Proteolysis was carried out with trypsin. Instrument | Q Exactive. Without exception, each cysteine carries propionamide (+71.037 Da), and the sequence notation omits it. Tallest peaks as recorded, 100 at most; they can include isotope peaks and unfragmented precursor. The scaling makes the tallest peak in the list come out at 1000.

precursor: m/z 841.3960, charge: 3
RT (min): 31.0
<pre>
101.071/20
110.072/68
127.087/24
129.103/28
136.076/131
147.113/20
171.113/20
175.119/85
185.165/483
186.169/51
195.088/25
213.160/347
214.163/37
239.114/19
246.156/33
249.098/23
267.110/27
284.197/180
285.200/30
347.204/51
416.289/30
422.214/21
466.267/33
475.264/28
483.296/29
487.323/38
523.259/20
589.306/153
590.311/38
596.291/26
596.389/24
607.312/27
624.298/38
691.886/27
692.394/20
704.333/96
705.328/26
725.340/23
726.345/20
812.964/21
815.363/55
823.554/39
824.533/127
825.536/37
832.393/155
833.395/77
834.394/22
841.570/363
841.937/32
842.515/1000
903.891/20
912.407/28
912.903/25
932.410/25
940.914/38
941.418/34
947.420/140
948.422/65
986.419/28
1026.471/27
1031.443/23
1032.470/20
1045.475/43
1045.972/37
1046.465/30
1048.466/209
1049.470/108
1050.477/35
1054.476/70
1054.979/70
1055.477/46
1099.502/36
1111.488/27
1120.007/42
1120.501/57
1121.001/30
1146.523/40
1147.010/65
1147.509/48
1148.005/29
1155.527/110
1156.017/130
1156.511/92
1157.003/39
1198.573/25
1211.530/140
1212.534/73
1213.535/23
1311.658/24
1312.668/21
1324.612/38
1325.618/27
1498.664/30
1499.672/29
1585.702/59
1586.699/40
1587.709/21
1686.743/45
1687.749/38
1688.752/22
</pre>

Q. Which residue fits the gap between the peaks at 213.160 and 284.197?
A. Taking the difference yields 71.037, in agreement with alanine (A), residue mass 71.037.

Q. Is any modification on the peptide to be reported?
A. No, none.

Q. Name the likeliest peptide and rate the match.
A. LVAMGGIGHTSCLYTDQDNQTAR
ID confidence: confident

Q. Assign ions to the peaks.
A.
a(2)	185.165
b(2)	213.160
y(9)	1048.466
b(3)	284.197
y(7)	832.393
y(5)	589.306
y(8)	947.420
y(10)	1211.530
Y immonium	136.076
y(21)^2	1155.527
y(9) 13C	1049.470
y(6)	704.333
y(1)	175.119
y(7) 13C	833.395
y(10) 13C	1212.534
y(19)^2	1054.476
y(19)^2 13C	1054.979
H immonium	110.072
y(8) 13C	948.422
y(21)-NH3^2	1147.010
y(13)	1585.702
y(20)^2 13C	1120.501
y(7)-NH3	815.363
a(2) 13C	186.169
y(3)	347.204
y(21)-NH3^2 13C	1147.509
y(19)^2 13C2	1055.477
y(14)	1686.743
y(19)-H2O^2	1045.475
y(20)^2	1120.007
y(13) 13C	1586.699
y(5) 13C	590.311
y(14) 13C	1687.749
y(16)^2	940.914
y(11)	1324.612
b(2) 13C	214.163
y(19)-H2O^2 13C	1045.972
y(9) 13C2	1050.477
y(16)^2 13C	941.418
y(2)	246.156
y(19)-H2O^2 13C2	1046.465
y(12)	1498.664
y(20)^2 13C2	1121.001
b(3) 13C	285.200
y(21)-NH3^2 13C2	1148.005
y(12) 13C	1499.672
y(15)^2	912.407
y(4)	475.264
y(11) 13C	1325.618
y(20)-NH3^2	1111.488
y(15)^2 13C	912.903
internal GH	195.088
b(12)	1198.573
b(13)	1311.658
y(9)-NH3	1031.443
y(10) 13C2	1213.535
y(14) 13C2	1688.752
y(7) 13C2	834.394
y(13) 13C2	1587.709
b(13) 13C	1312.668
y(15)-NH3^2	903.891
internal VA	171.113
Q immonium	101.071
internal HT	239.114

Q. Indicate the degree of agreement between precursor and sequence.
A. The calculated value is m/z 841.3969, and the resulting error is -1.1 ppm.